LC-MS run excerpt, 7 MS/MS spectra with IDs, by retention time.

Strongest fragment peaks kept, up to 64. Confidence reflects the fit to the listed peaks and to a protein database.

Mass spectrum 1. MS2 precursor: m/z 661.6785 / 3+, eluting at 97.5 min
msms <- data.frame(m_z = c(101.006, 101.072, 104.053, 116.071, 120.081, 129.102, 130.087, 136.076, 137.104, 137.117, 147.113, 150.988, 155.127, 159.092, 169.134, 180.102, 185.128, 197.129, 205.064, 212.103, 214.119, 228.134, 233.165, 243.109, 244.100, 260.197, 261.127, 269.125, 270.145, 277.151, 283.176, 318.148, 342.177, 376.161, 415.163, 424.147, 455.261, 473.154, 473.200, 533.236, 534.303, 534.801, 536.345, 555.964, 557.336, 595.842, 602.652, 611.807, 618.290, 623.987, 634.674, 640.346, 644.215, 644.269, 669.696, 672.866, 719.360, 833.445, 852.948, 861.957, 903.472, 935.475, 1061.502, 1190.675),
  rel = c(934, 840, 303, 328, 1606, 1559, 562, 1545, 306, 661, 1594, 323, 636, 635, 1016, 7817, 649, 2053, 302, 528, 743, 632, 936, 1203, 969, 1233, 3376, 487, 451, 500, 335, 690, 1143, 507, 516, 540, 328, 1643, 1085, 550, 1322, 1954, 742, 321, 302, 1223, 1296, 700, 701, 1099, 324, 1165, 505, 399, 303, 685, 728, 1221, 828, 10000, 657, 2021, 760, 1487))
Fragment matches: 147.113 (y1) | 260.197 (y2) | 536.345 (y4) | 1190.675 (y10) | 595.842 (y10(2+)) | 833.445 (y14(2+)) | 555.964 (y14(3+)) | 861.957 (y15(2+)) | 935.475 (y16(2+)) | 623.987 (y16(3+)) | 261.127 (b2) | 318.148 (b3) | 129.102 (y1-H2O) | 130.087 (y1-NH3) | 852.948 (y15-H2O(2+)) | 903.472 (y16-CH4SO(2+)) | 197.129 (b2-CH4SO) | 640.346 (prec-CH4SO(3+)) | 269.125 (int(GPN)) | 283.176 (int(PGK)) | 104.053 (imm(M)) | 136.076 (imm(Y))
Rank 1: IM(ox)GPNYTPGKKEDLYLK (confidence 0.90)
Calculated monoisotopic mass: 1982.0183 Da
Precursor error: -2.3 ppm
Backbone bonds with an ion: 7 of 16
Precursor neutral mass: 1982.014 Da

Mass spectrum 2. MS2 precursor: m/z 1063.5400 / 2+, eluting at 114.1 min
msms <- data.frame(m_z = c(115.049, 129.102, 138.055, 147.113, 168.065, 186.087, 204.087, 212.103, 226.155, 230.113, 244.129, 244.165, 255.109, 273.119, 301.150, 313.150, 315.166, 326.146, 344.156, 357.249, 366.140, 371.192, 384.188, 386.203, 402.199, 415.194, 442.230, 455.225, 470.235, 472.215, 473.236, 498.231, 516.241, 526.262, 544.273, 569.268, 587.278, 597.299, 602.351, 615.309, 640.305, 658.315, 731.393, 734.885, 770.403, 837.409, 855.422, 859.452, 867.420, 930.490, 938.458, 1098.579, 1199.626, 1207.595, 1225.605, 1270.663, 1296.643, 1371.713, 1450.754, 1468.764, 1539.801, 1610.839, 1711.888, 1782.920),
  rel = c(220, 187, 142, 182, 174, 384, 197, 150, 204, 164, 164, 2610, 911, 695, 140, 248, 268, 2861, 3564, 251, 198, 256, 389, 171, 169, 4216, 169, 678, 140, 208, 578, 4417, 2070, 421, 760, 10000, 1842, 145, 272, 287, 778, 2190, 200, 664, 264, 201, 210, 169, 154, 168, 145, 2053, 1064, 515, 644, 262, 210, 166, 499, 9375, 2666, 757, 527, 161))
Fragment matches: 147.113 (y1) | 244.165 (y2) | 357.249 (y3) | 602.351 (y6) | 731.393 (y7) | 859.452 (y8) | 930.490 (y9) | 1098.579 (y11) | 1199.626 (y12) | 1270.663 (y13) | 1371.713 (y14) | 1468.764 (y15) | 734.885 (y15(2+)) | 1539.801 (y16) | 770.403 (y16(2+)) | 1610.839 (y17) | 1711.888 (y18) | 1782.920 (y19) | 115.049 (b1) | 186.087 (b2) | 273.119 (b3) | 344.156 (b4) | 415.194 (b5) | 516.241 (b6) | 587.278 (b7) | 658.315 (b8) | 129.102 (y1-H2O) | 226.155 (y2-H2O) | 1450.754 (y15-H2O) | 255.109 (b3-H2O) | 326.146 (b4-H2O) | 498.231 (b6-H2O) | 569.268 (b7-H2O) | 640.305 (b8-H2O) | 212.103 (int(ASA-H2O)) | 230.113 (int(ASA)) | 244.129 (int(AAT)) | 301.150 (int(ASAA)) | 315.166 (int(AATA)) | 371.192 (int(PTAT))
Rank 1: (carb)-AASAATAAPTATPAAQESGTIPK (confidence 0.99)
Calculated monoisotopic mass: 2125.0651 Da
Precursor error: +0.2 ppm
Backbone bonds with an ion: 19 of 22
Precursor neutral mass: 2125.065 Da

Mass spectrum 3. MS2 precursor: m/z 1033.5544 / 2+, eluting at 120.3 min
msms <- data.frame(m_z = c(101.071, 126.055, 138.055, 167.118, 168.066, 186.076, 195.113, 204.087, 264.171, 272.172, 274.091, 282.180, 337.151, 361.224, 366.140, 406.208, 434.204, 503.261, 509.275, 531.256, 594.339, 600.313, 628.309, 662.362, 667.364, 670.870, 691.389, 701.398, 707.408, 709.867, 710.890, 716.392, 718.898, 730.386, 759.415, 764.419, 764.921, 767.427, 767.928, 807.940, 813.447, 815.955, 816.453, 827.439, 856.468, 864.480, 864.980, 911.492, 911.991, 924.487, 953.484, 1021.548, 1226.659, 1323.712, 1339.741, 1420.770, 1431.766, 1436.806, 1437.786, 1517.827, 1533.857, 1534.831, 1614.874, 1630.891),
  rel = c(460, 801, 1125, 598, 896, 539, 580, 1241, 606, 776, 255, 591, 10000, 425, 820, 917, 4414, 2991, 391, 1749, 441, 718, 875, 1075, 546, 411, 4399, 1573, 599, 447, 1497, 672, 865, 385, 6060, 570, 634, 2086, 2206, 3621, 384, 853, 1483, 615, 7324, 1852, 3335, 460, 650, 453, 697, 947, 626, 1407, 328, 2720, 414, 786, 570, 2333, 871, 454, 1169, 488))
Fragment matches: 272.172 (y2) | 594.339 (y6) | 691.389 (y7) | 1226.659 (y13) | 1323.712 (y14) | 662.362 (y14(2+)) | 1420.770 (y15) | 710.890 (y15(2+)) | 1517.827 (y16) | 759.415 (y16(2+)) | 1614.874 (y17) | 807.940 (y17(2+)) | 856.468 (y18(2+)) | 911.991 (y19-NH3(2+)) | 337.151 (b3-NH3) | 434.204 (b4-NH3) | 531.256 (b5-NH3) | 628.309 (b6-NH3) | 101.071 (a1) | 167.118 (int(PP-CO)) | 195.113 (int(PP))
Rank 1: QPQPPPPPPPAAAQPPPGAPR isolated at M+1 (confidence 0.90)
Calculated monoisotopic mass: 2064.0905 Da
Backbone bonds with an ion: 9 of 20
Precursor neutral mass: 2065.094 Da (M+1 peak)

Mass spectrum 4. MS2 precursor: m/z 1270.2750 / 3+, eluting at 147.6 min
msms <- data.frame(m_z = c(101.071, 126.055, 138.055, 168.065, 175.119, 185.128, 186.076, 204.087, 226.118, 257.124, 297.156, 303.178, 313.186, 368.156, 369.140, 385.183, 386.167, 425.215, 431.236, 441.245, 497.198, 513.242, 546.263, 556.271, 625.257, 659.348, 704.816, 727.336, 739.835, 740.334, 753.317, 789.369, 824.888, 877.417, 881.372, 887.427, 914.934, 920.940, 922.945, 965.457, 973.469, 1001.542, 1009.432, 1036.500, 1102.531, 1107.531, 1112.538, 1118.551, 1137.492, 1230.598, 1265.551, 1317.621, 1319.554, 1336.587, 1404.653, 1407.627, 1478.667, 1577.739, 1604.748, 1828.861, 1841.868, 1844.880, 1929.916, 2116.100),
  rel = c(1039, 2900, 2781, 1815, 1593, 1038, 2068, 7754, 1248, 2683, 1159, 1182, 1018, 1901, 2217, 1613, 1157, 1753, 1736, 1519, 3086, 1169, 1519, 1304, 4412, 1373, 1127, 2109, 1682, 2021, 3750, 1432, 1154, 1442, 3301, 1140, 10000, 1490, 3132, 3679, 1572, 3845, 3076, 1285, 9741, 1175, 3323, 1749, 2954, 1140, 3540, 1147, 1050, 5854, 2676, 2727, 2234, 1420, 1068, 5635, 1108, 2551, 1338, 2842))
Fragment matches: 175.119 (y1) | 303.178 (y2) | 431.236 (y3) | 546.263 (y4) | 659.348 (y5) | 877.417 (y7) | 1102.531 (y9) | 1230.598 (y10) | 1317.621 (y11) | 1404.653 (y12) | 1828.861 (y16) | 914.934 (y16(2+)) | 1929.916 (y17) | 965.457 (y17(2+)) | 1036.500 (y19(2+)) | 1107.531 (y21(2+)) | 386.167 (b3) | 368.156 (b3-H2O) | 369.140 (b3-NH3) | 497.198 (b4-NH3) | 625.257 (b5-NH3) | 753.317 (b6-NH3) | 881.372 (b7-NH3) | 1009.432 (b8-NH3) | 1137.492 (b9-NH3) | 1265.551 (b10-NH3) | 1336.587 (b11-NH3) | 1407.627 (b12-NH3) | 1478.667 (b13-NH3) | 1577.739 (b14-NH3) | 101.071 (a1) | 226.118 (int(PQ)) | 257.124 (int(QQ)) | 297.156 (int(PQA)) | 313.186 (int(AAAV)) | 385.183 (int(QQQ)) | 425.215 (int(PQAQ)) | 513.242 (int(QQQQ))
Rank 1: QEQQQQQQQQAAAVAAAATPQAQSSQPQSMLDQQR isolated at M+1 (confidence 0.85)
Calculated monoisotopic mass: 3806.7990 Da
Backbone bonds with an ion: 15 of 34
Precursor neutral mass: 3807.803 Da (M+1 peak)

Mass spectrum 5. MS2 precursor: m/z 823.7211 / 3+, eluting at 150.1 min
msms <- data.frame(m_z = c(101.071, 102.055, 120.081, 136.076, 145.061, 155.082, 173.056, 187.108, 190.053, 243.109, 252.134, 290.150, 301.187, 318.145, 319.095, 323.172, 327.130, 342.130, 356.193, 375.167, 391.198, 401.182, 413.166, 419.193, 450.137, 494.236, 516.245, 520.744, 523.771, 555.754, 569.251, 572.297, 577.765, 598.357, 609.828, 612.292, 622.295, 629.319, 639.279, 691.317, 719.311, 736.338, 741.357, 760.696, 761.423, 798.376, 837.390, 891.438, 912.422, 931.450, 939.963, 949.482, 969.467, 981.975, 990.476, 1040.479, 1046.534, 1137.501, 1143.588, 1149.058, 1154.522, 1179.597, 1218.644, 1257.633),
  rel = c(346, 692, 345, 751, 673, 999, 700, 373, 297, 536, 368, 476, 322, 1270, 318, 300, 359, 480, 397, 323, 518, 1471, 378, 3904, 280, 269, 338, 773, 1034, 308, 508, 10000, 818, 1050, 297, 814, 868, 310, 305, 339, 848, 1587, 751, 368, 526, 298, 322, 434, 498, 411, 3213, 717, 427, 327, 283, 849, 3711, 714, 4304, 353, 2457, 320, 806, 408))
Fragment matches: 301.187 (y3) | 598.357 (y6) | 761.423 (y7) | 949.482 (y9) | 1046.534 (y10) | 523.771 (y10(2+)) | 1143.588 (y11) | 572.297 (y11(2+)) | 1257.633 (y12) | 629.319 (y12(2+)) | 891.438 (y18(2+)) | 939.963 (y19(2+)) | 1149.058 (y23(2+)) | 173.056 (b1) | 327.130 (b3) | 741.357 (y14-H2O(2+)) | 931.450 (y19-NH3(2+)) | 981.975 (y20-NH3(2+)) | 145.061 (a1) | 155.082 (int(PG)) | 243.109 (int(NQ)) | 252.134 (int(PPG)) | 318.145 (int(PGY)) | 323.172 (int(PPGA)) | 419.193 (int(PGYT)) | 494.236 (int(PPGAGN)) | 516.245 (int(PGYTP)) | 101.071 (imm(Q)) | 102.055 (imm(E)) | 136.076 (imm(Y))
Rank 1: (carb)-EPGYTPPGAGNQNPPGMYPVTGPK (confidence 0.99)
Calculated monoisotopic mass: 2468.1431 Da
Precursor error: -0.6 ppm
Backbone bonds with an ion: 11 of 23
Precursor neutral mass: 2468.141 Da

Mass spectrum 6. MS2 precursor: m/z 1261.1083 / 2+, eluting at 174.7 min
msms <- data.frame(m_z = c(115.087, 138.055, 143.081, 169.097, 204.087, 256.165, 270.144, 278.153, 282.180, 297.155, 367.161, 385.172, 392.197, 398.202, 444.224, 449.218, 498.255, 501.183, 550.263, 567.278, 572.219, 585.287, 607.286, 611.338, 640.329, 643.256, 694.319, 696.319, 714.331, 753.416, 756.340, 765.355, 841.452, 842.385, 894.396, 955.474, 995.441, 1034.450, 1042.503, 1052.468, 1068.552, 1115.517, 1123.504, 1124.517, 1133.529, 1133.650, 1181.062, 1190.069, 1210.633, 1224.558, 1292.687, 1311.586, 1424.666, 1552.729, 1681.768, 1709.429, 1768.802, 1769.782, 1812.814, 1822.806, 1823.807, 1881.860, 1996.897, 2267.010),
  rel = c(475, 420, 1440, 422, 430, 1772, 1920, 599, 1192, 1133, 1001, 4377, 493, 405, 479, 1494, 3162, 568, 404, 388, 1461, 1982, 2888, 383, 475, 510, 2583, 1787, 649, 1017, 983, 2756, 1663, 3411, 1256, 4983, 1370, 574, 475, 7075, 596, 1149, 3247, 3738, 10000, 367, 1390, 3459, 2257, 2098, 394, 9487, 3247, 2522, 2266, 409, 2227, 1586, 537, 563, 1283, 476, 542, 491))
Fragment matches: 278.153 (y2) | 392.197 (y3) | 449.218 (y4) | 550.263 (y5) | 607.286 (y6) | 694.319 (y7) | 765.355 (y8) | 894.396 (y9) | 995.441 (y10) | 1052.468 (y11) | 1123.504 (y12) | 1224.558 (y13) | 1311.586 (y14) | 1424.666 (y15) | 1552.729 (y16) | 1681.768 (y17) | 1768.802 (y18) | 1996.897 (y20) | 1133.529 (y23(2+)) | 1190.069 (y24(2+)) | 143.081 (b1) | 256.165 (b2) | 640.329 (b6) | 753.416 (b7) | 1210.633 (b11) | 1034.450 (y11-H2O) | 1124.517 (y23-H2O(2+)) | 1181.062 (y24-H2O(2+)) | 115.087 (a1) | 169.097 (int(PA)) | 270.144 (int(PAT)) | 282.180 (int(IPA)) | 385.172 (int(PATD)) | 498.255 (int(PATDL)) | 585.287 (int(PATDLS))
Rank 1: (carb)-VIPATDLSEQISTAGTEASGTGNMK (confidence 0.99)
Calculated monoisotopic mass: 2520.2014 Da
Precursor error: +0.3 ppm
Backbone bonds with an ion: 21 of 24
Precursor neutral mass: 2520.202 Da

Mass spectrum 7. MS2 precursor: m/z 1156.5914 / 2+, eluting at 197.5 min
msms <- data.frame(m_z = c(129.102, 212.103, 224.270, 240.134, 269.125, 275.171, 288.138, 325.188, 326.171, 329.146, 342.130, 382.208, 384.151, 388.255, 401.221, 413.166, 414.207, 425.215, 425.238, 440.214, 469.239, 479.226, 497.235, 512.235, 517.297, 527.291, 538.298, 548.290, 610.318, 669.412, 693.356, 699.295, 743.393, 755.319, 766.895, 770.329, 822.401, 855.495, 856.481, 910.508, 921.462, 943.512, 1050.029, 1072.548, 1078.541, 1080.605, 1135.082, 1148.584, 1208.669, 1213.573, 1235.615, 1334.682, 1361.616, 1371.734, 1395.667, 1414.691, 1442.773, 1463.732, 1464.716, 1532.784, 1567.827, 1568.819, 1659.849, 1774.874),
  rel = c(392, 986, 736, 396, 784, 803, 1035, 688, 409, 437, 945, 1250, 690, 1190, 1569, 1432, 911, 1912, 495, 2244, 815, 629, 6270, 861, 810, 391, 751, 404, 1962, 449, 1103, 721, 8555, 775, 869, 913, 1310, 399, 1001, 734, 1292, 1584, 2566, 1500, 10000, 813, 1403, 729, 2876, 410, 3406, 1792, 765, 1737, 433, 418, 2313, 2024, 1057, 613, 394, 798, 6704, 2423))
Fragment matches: 275.171 (y2) | 388.255 (y3) | 517.297 (y4) | 743.393 (y6) | 856.481 (y7) | 943.512 (y8) | 1072.548 (y9) | 1235.615 (y10) | 1334.682 (y11) | 1463.732 (y12) | 1659.849 (y14) | 1774.874 (y15) | 1050.029 (y19(2+)) | 1078.541 (y20(2+)) | 425.215 (b5) | 538.298 (b6) | 129.102 (a1) | 212.103 (int(GPG)) | 269.125 (int(GPGG)) | 325.188 (int(PGGL)) | 326.171 (int(LDP)) | 425.238 (int(LDPV)) | 440.214 (int(PGGLD))
Rank 1: (carb)-LGPGGLDPVEVYESLPEELQK (confidence 0.99)
Calculated monoisotopic mass: 2311.1584 Da
Precursor error: +4.3 ppm
Backbone bonds with an ion: 15 of 20
Precursor neutral mass: 2311.168 Da

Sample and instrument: Organism: Homo sapiens. The sample: material: cells; strain: 143B.TK- and its rho0 derivative (mixed); method: SILAC labelling, Q Exactive; silac mix: rho0 cells versus parental 143B.TK- cells. The proteins had been digested by trypsin. Fragmented using HCD.